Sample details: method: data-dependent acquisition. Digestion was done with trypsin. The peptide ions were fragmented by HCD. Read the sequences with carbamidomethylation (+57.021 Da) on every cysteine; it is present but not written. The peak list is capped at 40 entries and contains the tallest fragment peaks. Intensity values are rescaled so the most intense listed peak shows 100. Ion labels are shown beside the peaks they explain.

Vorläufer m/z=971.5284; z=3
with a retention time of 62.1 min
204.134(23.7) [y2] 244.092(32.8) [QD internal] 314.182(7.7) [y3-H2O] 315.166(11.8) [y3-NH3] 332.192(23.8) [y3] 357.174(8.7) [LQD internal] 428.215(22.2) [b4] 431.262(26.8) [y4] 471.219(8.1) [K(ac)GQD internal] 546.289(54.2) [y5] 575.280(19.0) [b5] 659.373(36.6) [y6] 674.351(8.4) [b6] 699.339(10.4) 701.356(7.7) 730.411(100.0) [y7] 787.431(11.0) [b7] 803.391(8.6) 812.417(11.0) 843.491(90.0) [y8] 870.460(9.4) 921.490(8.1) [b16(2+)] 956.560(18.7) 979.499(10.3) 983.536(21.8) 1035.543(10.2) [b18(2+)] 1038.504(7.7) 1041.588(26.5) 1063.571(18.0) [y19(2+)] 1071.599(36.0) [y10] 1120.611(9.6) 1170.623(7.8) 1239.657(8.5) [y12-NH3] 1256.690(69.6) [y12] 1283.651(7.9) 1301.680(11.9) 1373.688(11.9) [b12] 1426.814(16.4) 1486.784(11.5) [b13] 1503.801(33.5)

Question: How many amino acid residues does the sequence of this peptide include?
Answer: It has 26 residues.

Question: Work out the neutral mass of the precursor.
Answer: Taking the proton mass 1.00728 off the m/z and then multiplying by 3 gives 2911.563 Da.

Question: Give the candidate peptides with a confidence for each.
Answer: ALQDFVIDKIDDLK(ac)GQDIIALDVQGK (90%)

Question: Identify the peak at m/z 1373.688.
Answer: Identity of m/z 1373.688: b12 - the first 12 residues (ALQDFVIDKIDD), charge 1+.